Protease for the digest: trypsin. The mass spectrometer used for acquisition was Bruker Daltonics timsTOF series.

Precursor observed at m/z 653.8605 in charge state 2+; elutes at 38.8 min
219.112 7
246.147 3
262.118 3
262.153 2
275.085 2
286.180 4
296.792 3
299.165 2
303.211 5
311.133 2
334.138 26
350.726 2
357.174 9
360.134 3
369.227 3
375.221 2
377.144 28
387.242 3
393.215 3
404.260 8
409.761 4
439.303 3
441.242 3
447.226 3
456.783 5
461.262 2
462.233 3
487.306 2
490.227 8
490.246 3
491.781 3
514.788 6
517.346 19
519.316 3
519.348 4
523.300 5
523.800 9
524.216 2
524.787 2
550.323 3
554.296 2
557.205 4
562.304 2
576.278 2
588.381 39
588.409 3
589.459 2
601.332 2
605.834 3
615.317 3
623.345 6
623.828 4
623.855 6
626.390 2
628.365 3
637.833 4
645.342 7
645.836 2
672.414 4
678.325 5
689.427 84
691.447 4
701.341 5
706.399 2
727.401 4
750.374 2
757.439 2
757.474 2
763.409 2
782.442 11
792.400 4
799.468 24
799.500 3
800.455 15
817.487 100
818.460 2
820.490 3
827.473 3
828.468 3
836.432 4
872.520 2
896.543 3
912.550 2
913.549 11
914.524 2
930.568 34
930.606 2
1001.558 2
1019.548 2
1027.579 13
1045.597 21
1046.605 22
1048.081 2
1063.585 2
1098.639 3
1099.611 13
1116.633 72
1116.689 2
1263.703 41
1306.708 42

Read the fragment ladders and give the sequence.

The 2+ precursor ion, m/z 653.8605, has neutral mass 1305.706 Da.

Stepping through the y ions from the C-terminus, beginning from water plus a proton (19.018):
y2 303.211: +284.193 = a mass that would fit K + R
y3 404.260: +101.049 = T
y4 517.346: +113.086 = L/I
y5 588.381: +71.035 = A
y6 689.427: +101.046 = T
y7 817.487: +128.060 = Q
y8 930.568: +113.081 = L/I
y9 1045.597: +115.029 = D
y10 1116.633: +71.036 = A
Gap from the last y ion to MH+: 190.08 = F with the terminal +43.01

b series, N-terminal end first, starting from the mass of a proton (1.007):
b2 262.118: +261.111 = a mass that would fit F + N
b3 377.144: +115.026 = D
b4 490.227: +113.083 = L/I

Result: (+43.01)-FADLQTALT<gap 284.193>, incomplete where a mass is shown. L is written for L/I.

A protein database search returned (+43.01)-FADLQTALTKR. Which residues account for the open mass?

284.193: KR, 284.196 by calculation
Peptide mass: 1305.704 Da (calculated).

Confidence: very likely, 90%
Assigned peaks: 303.211 y2, 404.260 y3, 517.346 y4, 588.381 y5, 689.427 y6, 817.487 y7, 930.568 y8, 1045.597 y9, 523.300 y9^2, 1116.633 y10, 262.118 b2, 377.144 b3, 490.227 b4, 286.180 y5-NH3^2, 799.468 y7-H2O, 800.455 y7-NH3, 912.550 y8-H2O, 913.549 y8-NH3, 456.783 y8-H2O^2, 1027.579 y9-H2O, 514.788 y9-NH3^2, 1099.611 y10-NH3, 462.233 a4, 645.342 parent-NH3^2, 1306.708 parent, 357.174 int(DLQ), 1046.605 y9 M+1